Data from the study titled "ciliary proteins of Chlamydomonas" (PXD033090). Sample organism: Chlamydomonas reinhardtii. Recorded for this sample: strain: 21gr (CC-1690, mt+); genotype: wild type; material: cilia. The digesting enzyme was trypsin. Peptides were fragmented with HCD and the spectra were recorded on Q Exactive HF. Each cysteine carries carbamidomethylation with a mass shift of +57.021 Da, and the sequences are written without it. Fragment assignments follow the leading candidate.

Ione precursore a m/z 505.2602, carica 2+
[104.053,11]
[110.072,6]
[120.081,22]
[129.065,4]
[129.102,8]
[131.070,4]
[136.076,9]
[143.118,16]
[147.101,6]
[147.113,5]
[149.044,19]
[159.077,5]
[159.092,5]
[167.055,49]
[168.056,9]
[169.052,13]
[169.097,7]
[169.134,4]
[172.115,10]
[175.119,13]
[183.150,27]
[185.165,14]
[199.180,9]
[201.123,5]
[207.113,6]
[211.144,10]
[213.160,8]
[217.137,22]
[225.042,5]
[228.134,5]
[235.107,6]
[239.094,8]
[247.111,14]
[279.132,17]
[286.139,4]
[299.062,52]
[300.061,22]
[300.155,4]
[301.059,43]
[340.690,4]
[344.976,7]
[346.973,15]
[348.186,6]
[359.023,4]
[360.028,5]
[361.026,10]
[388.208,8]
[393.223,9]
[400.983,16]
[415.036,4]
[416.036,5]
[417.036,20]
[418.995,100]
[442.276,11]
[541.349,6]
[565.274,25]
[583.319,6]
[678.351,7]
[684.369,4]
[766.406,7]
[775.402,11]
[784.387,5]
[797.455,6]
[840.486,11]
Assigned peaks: 120.081 [imm(F)], 175.119 [y(1)], 207.113 [a(2)], 235.107 [b(2)], 388.208 [y(7)²⁺], 393.223 [y(3)], 565.274 [y(5)], 678.351 [y(6)], 775.402 [y(7)]
Peptide call: FSPIGDAFR
Conf.: 75%
Lower-ranked matches: other [25%]
Neutral mass: 1008.506 Da